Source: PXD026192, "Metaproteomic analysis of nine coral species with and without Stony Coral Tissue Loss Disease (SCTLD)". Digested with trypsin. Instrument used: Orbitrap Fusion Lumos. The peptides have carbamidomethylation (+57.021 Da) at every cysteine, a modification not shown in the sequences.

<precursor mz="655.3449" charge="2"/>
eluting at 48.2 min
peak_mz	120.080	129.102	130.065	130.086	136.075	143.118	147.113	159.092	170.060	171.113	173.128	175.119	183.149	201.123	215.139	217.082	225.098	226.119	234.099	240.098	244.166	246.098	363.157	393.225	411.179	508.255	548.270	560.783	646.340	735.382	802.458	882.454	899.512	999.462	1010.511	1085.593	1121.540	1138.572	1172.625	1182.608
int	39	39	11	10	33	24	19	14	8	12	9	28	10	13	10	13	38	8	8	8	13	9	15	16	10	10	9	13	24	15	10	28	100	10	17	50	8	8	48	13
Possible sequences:
#1 HSWPWQISLR - 0.99
Elemental formula: C62H88N18O14
Monoisotopic mass: 1308.6727 Da
Mass error: +1.9 ppm
Intensity explained: 44%
Bonds covered: 5 of 9
Labelled peaks:
ion	m/z
W immonium	159.092
int IS-CO	173.128
y1	175.119
int IS	201.123
b2	225.098
b3	411.179
prec-H2O^2+	646.340
y6	802.458
y7	899.512
y8	1085.593
y9	1172.625